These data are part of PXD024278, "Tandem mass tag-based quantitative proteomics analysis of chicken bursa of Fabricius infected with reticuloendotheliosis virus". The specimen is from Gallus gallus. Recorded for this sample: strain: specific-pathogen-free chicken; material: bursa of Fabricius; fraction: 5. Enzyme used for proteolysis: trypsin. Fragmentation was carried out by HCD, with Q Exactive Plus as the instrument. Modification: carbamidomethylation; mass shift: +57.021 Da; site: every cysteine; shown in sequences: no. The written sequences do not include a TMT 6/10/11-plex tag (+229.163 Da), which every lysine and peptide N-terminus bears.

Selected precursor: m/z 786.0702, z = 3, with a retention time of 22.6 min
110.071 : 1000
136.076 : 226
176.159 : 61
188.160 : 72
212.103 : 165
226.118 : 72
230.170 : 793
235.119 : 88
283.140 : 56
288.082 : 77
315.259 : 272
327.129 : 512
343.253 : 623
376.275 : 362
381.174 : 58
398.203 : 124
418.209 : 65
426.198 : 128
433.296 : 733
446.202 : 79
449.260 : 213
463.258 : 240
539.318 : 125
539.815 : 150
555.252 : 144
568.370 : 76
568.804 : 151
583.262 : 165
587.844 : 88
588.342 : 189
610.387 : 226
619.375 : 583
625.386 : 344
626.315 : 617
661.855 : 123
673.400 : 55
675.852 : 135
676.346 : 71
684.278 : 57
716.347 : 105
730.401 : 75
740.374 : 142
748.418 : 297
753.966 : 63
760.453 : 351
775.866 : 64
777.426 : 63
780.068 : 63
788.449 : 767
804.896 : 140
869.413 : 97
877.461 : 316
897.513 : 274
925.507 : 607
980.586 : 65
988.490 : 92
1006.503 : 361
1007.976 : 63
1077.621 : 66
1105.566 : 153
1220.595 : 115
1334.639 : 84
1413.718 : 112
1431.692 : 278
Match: LPQGYHPNDVEEEWGK
Certainty: confident, 99%
Formula: C101[13C]8H160N24[15N]2O32 | Cleavages seen: 14 of 15 | Source protein: Microtubule actin crosslinking factor 1 (MACF1, A0A8V0Z4R2) | Protein positions: 385-400 | Organism: Gallus gallus | Neutral mass: 2355.189 Da | Order taken from the database: P2-Q3
Annotation: imm H at 110.071, imm Y at 136.076, int. PN at 212.103, int. PQ at 226.118, tag ion at 230.170, int. HP at 235.119, int. PQG at 283.140, a1 at 315.259, int. PND at 327.129, b1 at 343.253, y1 at 376.275, int. PNDV at 426.198, y2 at 433.296, int. PQGY at 446.202, b6(2+) at 463.258, b3 at 568.370, b8(2+) at 568.804, int. PQGYH at 583.262, y3 at 619.375, b4 at 625.386, b9(2+) at 626.315, b10(2+) at 675.852, int. PNDVEE at 684.278, y10(2+) at 716.347, y4-H2O at 730.401, b11(2+) at 740.374, y4 at 748.418, a5 at 760.453, y11-H2O(2+) at 775.866, precursor-H2O(3+) at 780.068, b5 at 788.449, b12(2+) at 804.896, b13(2+) at 869.413, y5 at 877.461, a6 at 897.513, b6 at 925.507, y6-H2O at 988.490, y6 at 1006.503, y7 at 1105.566, y8 at 1220.595, y9 at 1334.639, y10 at 1431.692